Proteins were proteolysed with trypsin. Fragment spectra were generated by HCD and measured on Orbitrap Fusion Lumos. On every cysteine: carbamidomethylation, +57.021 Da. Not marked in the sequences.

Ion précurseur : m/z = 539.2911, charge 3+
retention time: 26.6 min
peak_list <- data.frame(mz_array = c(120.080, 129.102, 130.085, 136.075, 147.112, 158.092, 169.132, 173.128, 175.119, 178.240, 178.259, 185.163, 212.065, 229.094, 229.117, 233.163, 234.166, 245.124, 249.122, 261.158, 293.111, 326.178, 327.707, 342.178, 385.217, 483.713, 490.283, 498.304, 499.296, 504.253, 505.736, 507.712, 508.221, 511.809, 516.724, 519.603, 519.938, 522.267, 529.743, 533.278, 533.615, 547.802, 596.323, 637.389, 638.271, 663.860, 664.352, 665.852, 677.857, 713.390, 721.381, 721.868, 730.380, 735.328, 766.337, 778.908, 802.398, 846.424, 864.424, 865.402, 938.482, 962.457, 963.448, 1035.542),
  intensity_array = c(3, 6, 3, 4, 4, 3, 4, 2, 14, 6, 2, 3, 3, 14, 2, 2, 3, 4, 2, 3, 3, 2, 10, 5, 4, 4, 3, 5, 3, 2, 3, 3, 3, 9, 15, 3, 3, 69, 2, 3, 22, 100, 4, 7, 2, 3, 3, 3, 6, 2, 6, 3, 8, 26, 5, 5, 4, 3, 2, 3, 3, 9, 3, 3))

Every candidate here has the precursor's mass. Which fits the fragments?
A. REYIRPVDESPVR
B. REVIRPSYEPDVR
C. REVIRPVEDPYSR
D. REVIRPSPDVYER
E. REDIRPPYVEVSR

C
The b and y ion matches total 4 for A, 9 for B, 15 for C, 9 for D and 5 for E.

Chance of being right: 99%
Assignments: 175.12 = y(1)+; 522.27 = y(4)+; 766.34 = y(6)+; 865.40 = y(7)+; 962.46 = y(8)+; 665.85 = y(11)++; 730.38 = y(12)++; 385.22 = b(3)+; 498.30 = b(4)+; 327.71 = b(5)++; 490.28 = b(8)++; 547.80 = b(9)++; 596.32 = b(10)++; 677.86 = b(11)++; 721.38 = b(12)++; 158.09 = y(1)-NH3+; 245.12 = y(2)-NH3+; 504.25 = y(4)-H2O+; 721.87 = y(12)-NH3++; 533.28 = prec-H2O+++; 533.62 = prec-NH3+++; 229.12 = int. EV; 136.08 = imm(Y)